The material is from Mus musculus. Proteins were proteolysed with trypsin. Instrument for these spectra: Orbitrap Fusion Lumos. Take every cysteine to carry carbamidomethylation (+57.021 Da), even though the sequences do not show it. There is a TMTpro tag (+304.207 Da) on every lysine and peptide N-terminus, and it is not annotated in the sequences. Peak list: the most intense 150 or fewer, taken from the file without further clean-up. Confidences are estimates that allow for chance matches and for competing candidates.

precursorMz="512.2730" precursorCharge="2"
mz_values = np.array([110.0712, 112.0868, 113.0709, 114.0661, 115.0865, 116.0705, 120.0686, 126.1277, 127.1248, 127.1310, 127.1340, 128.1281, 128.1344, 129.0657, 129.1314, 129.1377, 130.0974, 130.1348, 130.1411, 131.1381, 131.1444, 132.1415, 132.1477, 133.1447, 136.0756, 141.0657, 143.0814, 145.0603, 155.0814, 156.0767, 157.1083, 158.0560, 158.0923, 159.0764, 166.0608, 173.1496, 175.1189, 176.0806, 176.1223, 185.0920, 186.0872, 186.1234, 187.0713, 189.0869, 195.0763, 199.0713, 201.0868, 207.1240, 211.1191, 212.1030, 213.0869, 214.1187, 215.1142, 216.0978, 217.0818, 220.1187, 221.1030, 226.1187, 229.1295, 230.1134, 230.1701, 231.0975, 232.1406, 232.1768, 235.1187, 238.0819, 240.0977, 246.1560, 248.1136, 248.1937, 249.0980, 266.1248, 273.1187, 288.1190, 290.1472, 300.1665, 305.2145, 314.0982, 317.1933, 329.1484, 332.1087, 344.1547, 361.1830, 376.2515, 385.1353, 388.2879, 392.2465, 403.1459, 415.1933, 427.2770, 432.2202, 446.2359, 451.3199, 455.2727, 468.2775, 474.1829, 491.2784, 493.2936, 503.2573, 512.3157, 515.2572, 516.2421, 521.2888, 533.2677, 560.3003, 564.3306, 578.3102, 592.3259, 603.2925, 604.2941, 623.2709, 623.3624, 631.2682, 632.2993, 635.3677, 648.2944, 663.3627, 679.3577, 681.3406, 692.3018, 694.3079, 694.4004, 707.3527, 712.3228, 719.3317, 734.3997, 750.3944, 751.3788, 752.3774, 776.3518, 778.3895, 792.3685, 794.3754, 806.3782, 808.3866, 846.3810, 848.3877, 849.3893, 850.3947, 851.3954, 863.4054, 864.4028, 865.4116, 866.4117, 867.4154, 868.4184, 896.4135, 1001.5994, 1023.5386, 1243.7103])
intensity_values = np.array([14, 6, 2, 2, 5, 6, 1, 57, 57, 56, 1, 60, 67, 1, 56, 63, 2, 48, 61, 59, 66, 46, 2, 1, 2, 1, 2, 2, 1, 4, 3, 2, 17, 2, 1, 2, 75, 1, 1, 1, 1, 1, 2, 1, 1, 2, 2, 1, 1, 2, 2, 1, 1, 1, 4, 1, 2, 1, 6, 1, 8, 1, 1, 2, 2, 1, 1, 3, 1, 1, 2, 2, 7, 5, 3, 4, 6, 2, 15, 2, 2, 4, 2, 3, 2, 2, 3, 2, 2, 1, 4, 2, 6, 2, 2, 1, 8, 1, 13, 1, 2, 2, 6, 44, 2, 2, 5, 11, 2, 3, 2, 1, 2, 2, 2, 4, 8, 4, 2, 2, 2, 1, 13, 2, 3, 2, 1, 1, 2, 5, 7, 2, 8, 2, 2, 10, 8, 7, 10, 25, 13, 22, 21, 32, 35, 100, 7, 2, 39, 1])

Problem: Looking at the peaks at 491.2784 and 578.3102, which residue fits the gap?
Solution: The distance between the peaks is 87.0318, which fits the residue mass of serine (S), 87.0320.

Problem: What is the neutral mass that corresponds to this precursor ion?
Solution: From (m/z − 1.00728) × 2 we get 1022.531 Da.

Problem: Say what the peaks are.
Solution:
175.1189,y1 +R
246.1560,y2 +A
317.1933,y3 +A
446.2359,y4 +E
533.2677,y5 +S
648.2944,y6 +D
376.2515,b1 +A
491.2784,b2 +D
578.3102,b3 +S
707.3527,b4 +E
778.3895,b5 +A
157.1083,y1-H2O
158.0923,y1-NH3
229.1295,y2-NH3
300.1665,y3-NH3
515.2572,y5-H2O
516.2421,y5-NH3
631.2682,y6-NH3
560.3003,b3-H2O
679.3577,a4
750.3944,a5
1023.5386,prec
288.1190,int SEA
314.0982,int DSE-H2O
332.1087,int DSE
403.1459,int DSEA
112.0868,immonium R-NH3
305.2145,tag ion
126.1277,reporter ion
127.1248,reporter ion
127.1310,reporter ion
127.1340,reporter ion
128.1281,reporter ion
128.1344,reporter ion
129.1314,reporter ion
129.1377,reporter ion
130.1348,reporter ion
130.1411,reporter ion
131.1381,reporter ion
131.1444,reporter ion
132.1415,reporter ion
132.1477,reporter ion
133.1447,reporter ion
176.1223,y1 M+1

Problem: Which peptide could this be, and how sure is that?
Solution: ADSEAAR (99%)

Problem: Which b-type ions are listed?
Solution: b1, b2, b3, b4 and b5.